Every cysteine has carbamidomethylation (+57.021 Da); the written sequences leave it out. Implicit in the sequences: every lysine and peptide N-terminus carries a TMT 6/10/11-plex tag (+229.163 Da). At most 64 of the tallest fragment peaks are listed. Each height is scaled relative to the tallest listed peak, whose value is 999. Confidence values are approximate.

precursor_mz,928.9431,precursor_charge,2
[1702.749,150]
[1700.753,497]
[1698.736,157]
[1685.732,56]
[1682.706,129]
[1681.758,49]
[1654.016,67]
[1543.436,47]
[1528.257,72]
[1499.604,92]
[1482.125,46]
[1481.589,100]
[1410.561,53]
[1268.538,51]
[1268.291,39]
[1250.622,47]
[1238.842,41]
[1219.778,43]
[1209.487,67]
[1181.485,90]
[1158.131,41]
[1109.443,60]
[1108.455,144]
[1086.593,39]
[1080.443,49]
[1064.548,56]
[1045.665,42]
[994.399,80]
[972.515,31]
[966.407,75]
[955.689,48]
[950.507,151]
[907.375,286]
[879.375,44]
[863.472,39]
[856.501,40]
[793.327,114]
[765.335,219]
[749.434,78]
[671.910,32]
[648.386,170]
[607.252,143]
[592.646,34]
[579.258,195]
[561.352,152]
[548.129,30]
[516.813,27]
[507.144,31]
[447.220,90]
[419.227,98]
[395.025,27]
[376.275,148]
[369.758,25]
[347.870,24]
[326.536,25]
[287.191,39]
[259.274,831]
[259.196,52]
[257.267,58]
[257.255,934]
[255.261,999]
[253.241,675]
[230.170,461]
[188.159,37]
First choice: GCCWNSNTSGGAK
Reliability: 99%
Alternatives: none
PTMs: only the fixed ones
Chemical formula: C70[13C]8H123N21[15N]2O25S2
Monoisotopic mass: 1855.8711 Da
Precursor error: +0.3 ppm
Measured neutral mass: 1855.872 Da
Residues the ladder does not order: none
Interpreted peaks: whole tag 230.170; b5+ 907.375; a4+ 765.335; a3+ 579.258; y5+ 648.386; y4+ 561.352; y8+ 950.507; y1+ 376.275; b7+ 1108.455; b3+ 607.252; b4+ 793.327; b12+ 1481.589; a2+ 419.227; b2+ 447.220; b6+ 994.399; y6+ 749.434; a6+ 966.407; b8+ 1209.487; y9+ 1064.548; b11+ 1410.561; a1+ 259.196; a7+ 1080.443; y10+ 1250.622; a5+ 879.375; b1+ 287.191; y7+ 863.472; internal CCW 507.144

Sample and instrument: Sample origin: Mytilus galloprovincialis. Recorded for this sample: run type: fraction series; material: gills; mixed conditions: control, solvent control (acetone) and TDCPP 10 µg/L at 7 and 28 days; extract: high pH reversed-phase peptide fraction; fraction: fraction 6. Enzymatic digestion was performed using trypsin. The mass spectrometer was LTQ Orbitrap Elite.